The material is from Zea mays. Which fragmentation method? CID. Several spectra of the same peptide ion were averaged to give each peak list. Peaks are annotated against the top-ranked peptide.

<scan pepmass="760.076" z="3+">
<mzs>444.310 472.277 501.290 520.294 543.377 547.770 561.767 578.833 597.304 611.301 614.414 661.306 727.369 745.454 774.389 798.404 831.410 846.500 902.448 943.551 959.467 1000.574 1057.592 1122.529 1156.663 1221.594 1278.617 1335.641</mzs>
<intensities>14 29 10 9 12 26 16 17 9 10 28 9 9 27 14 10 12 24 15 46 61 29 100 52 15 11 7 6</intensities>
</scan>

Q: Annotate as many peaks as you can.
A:
1057.592	y11
959.467	b9
1122.529	b10
943.551	y9
472.277	y9 2+
1000.574	y10
614.414	y6
745.454	y7
846.500	y8
578.833	y12 2+
561.767	b10 2+
902.448	b8
1156.663	y12
774.389	b6
444.310	y4
543.377	y5
831.410	b7
1221.594	b11
611.301	b11 2+
661.306	b5
520.294	y11-H2O 2+
1278.617	b12
1335.641	b13

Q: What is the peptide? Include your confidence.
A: {"VKIC[Carbamidomethyl]C[Carbamidomethyl]IGAGYVGGPTMAVIALK": "99%"}

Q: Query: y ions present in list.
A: y4, y5, y6, y7, y8, y9, y10, y11 and y12.

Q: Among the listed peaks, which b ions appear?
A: b5, b6, b7, b8, b9, b10, b11, b12 and b13.

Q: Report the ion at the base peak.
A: For m/z 1057.592, the assignment is y11: the last 11 residues (GGPTMAVIALK), charge 1+.

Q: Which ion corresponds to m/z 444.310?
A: The peak at m/z 444.310 is assigned to y4, which represents the last 4 residues (IALK), charge 1+.